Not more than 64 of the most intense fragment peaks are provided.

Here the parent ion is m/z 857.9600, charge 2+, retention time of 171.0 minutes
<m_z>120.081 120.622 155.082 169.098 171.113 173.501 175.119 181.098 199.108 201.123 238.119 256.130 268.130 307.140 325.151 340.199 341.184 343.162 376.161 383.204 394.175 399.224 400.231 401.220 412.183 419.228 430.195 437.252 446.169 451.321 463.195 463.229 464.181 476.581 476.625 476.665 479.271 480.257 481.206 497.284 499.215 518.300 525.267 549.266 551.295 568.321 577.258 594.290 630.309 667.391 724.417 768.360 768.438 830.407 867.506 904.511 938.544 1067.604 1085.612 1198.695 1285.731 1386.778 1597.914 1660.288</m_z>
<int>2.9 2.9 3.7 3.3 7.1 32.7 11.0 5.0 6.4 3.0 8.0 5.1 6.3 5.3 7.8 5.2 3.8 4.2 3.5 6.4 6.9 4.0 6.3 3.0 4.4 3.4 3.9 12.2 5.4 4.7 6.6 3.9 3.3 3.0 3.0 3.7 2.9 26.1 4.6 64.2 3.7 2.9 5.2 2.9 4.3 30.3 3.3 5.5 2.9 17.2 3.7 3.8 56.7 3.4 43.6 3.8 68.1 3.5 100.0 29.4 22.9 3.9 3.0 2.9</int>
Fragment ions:
175.119 → y1 +R
400.231 → y4 +PGA
497.284 → y5 +P
568.321 → y6 +A
667.391 → y7 +V
768.438 → y8 +T
867.506 → y9 +V
938.544 → y10 +A
1085.612 → y11 +F
1198.695 → y12 +L
1285.731 → y13 +S
1386.778 → y14 +T
430.195 → b5
630.309 → b7 +SL
383.204 → y4-NH3
480.257 → y5-NH3
551.295 → y6-NH3
1067.604 → y11-H2O
412.183 → b5-H2O
499.215 → b6-H2O
830.407 → b9-H2O
155.082 → internal GP
169.098 → internal AP
171.113 → internal AV
181.098 → internal PT-H2O
199.108 → internal PT
201.123 → internal SL
238.119 → internal GPT-H2O
256.130 → internal GPT
343.162 → internal SGPT
399.224 → internal PTSL
419.228 → internal SLFA
120.081 → F immonium
Plausible peptides: {"SSGPTSLFAVTVAPPGAR": "99%"}
PTMs: none | Chemical formula: C76H123N21O24 | Calculated mass: 1713.9050 Da | Precursor mass error: +0.3 ppm | Explained intensity: 77% | Bond coverage: 12 of 17 | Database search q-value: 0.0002 | Protein: Heterogeneous nuclear ribonucleoprotein U (Hnrnpu, Q8VEK3) | Order not shown by the fragments: S1-P4, P15-A17

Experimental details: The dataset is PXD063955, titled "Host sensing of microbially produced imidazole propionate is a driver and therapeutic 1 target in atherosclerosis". Derived from Mus musculus. Proteolysis: trypsin. Instrument and fragmentation method: Orbitrap Fusion, HCD.